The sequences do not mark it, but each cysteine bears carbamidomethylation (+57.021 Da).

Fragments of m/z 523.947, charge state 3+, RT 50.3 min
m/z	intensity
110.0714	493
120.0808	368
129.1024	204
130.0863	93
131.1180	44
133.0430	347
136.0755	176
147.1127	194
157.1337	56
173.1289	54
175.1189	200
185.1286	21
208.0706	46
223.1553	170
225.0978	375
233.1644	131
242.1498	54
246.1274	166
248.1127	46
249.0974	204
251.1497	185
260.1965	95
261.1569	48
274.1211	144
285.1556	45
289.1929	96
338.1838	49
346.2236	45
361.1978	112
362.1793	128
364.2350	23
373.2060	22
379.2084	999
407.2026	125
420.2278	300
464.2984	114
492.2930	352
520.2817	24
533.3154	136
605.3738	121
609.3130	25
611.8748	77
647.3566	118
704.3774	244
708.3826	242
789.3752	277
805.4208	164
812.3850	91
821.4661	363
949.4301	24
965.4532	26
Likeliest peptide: IQHIICTGNLCIK
Est. probability: 99%
PTMs: only the fixed ones
Matched intensity: 61%
Taxon: Arabidopsis thaliana
Precursor neutral mass: 1568.819 Da
Residues the ladder does not order: I1-Q2
Peak assignments:
Imm-H: 110.0714
y1-H2O: 129.1024
y1-NH3: 130.0863
Imm-C(cam): 133.0430
y1: 147.1127
internal HI-CO: 223.1553
b2: 242.1498
internal IC-CO: 246.1274
internal HI: 251.1497
y2: 260.1965
internal IC: 274.1211
internal GNL: 285.1556
b3-H2O: 361.1978
b3-NH3: 362.1793
internal HII: 364.2350
b3: 379.2084
y3: 420.2278
a4: 464.2984
b4: 492.2930
y4: 533.3154
b5: 605.3738
y5: 647.3566
y6: 704.3774
y7: 805.4208
y8: 965.4532

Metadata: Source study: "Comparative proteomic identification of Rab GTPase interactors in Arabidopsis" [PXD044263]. The sample is from Arabidopsis thaliana. The sample: strain: Col-0; material: roots; treatment: naphthyl acetic acid; dose: 5 µM; time: 3 days after treatment (17 days growth); medium: 0.3x Murashige and Skoog, 1% sucrose, liquid; extract: anti-GFP co-immunoprecipitation of crosslinked microsomes. The sample was digested using trypsin. Analysis was carried out on Q Exactive.